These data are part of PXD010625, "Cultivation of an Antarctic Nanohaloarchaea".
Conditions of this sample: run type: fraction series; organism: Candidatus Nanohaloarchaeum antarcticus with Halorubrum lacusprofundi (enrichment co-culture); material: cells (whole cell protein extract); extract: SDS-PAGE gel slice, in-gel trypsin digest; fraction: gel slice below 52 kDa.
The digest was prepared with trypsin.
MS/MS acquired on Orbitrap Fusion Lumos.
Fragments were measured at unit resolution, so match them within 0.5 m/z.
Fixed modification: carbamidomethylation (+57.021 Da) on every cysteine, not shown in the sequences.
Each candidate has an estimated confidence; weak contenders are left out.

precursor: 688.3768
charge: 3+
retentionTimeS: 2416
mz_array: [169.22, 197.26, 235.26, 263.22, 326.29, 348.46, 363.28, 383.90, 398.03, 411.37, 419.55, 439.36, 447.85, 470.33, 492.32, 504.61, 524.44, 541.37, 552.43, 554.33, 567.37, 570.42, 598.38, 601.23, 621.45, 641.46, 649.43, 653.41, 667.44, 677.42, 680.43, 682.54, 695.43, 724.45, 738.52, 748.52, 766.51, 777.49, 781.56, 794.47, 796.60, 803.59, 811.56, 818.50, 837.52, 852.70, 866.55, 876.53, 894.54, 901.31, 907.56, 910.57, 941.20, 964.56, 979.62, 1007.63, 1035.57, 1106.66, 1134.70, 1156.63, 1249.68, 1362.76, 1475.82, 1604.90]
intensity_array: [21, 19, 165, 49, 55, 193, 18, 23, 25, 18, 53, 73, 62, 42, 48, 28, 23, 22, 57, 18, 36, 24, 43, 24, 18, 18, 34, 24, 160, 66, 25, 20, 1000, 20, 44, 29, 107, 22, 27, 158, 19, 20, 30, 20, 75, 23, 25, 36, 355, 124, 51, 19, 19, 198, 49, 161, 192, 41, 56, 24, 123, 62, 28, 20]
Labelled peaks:
235.26,a(2)
263.22,b(2)
348.46,y(7)^2+
470.33,y(4)
541.37,y(5)
598.38,y(6)
677.42,y(7)-H2O
695.43,y(7)
738.52,y(15)^2+
777.49,y(8)-NH3
794.47,y(8)
852.70,y(17)^2+
901.31,y(18)^2+
907.56,y(9)
964.56,y(10)
1035.57,y(11)
1134.70,y(12)
1156.63,b(11)
1249.68,y(13)
1362.76,y(14)
1475.82,y(15)
1604.90,y(16)
Candidate sequences: {"YVPVELLDVAGLVPGAHEGK": "almost certain"}
Modified residues: none; Chemical formula: C95H151N23O28; Precursor mass error: -0.6 ppm; Bonds covered: 15 of 19; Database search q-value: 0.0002; Measured neutral mass: 2062.109 Da; Order not fixed by the main ion series: Y1-V2, H17-K20